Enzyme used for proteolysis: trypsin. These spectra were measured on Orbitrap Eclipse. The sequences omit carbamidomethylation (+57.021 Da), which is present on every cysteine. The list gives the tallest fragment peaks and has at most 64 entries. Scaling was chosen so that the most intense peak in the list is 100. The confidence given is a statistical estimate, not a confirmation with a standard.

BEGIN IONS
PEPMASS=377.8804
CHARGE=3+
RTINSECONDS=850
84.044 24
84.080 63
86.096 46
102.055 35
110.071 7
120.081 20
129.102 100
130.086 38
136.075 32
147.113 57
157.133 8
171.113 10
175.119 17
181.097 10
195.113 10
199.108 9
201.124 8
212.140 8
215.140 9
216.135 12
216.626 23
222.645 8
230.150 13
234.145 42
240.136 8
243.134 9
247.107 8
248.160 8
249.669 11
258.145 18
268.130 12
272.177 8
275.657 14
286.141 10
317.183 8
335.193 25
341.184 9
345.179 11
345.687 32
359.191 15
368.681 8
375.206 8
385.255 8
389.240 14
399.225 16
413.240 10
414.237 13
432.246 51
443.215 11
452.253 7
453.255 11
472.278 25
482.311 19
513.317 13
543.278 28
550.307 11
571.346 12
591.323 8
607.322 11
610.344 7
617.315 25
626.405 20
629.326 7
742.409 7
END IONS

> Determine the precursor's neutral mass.
Neutral mass = 3 × (m/z − 1.00728) = 1130.619 Da.

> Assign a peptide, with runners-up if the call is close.
TKELVEPTSK, secure

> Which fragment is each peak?
84.044 is immonium E-H2O | 84.080 is immonium K-NH3 | 86.096 is immonium L/I | 102.055 is immonium E | 129.102 is y1-H2O | 130.086 is y1-NH3 | 147.113 is y1 | 212.140 is b2-H2O | 216.135 is y2-H2O | 216.626 is y4++ | 230.150 is b2 | 234.145 is y2 | 268.130 is int. PTS-H2O | 286.141 is int. PTS | 317.183 is y3-H2O | 335.193 is y3 | 341.184 is b3-H2O | 359.191 is b3 | 399.225 is b7++ | 414.237 is y4-H2O | 432.246 is y4 | 472.278 is b4 | 543.278 is y5-H2O | 571.346 is b5

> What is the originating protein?
MAG1 (MAG1, S8F4K6), residues 429 to 438.